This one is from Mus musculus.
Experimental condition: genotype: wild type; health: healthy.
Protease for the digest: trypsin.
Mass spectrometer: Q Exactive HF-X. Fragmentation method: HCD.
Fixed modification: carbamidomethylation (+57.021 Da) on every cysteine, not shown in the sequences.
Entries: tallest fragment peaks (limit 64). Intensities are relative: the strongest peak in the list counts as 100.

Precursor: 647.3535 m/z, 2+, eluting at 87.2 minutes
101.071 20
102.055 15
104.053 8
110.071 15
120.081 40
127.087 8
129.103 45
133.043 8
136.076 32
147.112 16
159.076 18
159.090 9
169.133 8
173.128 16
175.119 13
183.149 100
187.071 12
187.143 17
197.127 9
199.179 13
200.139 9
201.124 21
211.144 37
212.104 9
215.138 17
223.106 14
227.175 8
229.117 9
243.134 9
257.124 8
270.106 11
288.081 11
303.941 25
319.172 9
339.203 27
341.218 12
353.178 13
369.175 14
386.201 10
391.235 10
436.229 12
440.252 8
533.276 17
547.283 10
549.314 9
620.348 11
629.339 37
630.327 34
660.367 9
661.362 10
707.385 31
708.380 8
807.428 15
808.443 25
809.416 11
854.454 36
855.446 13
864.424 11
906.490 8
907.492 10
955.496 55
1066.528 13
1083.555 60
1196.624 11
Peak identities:
175.119 y1 +R
436.229 y3 +NF
549.314 y4 +L
620.348 y5 +A
707.385 y6 +S
854.454 y7 +F
955.496 y8 +T
1083.555 y9 +Q
1196.624 y10 +I
211.144 b2 +PI
339.203 b3 +Q
440.252 b4 +T
1066.528 y9-NH3
533.276 y9-H2O++
183.149 a2
159.076 internal SA
386.201 internal SALN
101.071 imm. Q
120.081 imm. F
Candidates:
1) PIQTFSALNFR | confident
Error: +3.7 ppm | Share of listed intensity explained: 45% | Backbone bonds with an ion: 9 of 10 | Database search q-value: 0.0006 | Protein match: Desmin (Des, P31001) | Protein's organism: Mus musculus | Cleavage: one end was not made by the enzyme